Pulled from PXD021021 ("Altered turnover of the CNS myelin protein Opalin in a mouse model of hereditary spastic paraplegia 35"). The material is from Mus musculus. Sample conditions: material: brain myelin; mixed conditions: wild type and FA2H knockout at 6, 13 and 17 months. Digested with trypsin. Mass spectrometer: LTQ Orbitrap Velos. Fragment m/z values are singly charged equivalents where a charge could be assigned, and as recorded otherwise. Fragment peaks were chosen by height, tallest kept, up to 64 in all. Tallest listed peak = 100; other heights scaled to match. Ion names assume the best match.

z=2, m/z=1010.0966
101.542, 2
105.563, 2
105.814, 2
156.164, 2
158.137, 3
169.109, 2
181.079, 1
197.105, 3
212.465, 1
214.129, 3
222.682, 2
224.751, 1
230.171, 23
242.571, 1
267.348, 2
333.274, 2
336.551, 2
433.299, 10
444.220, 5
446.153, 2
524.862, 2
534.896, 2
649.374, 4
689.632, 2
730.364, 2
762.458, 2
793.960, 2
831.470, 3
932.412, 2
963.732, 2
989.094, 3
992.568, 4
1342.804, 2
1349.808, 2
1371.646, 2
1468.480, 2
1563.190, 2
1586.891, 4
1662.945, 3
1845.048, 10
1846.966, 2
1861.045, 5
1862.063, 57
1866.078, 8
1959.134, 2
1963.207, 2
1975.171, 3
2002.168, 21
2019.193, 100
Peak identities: 433.299 is y2, 649.374 is y4, 762.458 is y5, 1349.808 is y8, 214.129 is b2, 444.220 is b4, 1586.891 is b12, 793.960 is b12++, 197.105 is b2-NH3, 2019.193 is prec, 230.171 is intact tag
Best hit: GRTELLK(+229.16)ETISEGK(+229.16) (prob. 85%); alternatively none of these (prob. 15%)
PTMs: a TMT 6/10/11-plex tag on K7 and a TMT 6/10/11-plex tag on K14; Chemical formula: C82[13C]8H157N21[15N]2O28; Calculated mass: 2018.1777 Da; Mass error: +0.4 ppm; Share of listed intensity explained: 49%; Protein: Myelin-oligodendrocyte glycoprotein (Mog, Q61885); Location: 95-108; Measured neutral mass: 2018.179 Da; Residues whose order the peaks leave open: G1-R2, T3-E4, K7-T9, S11-E12, G13-K14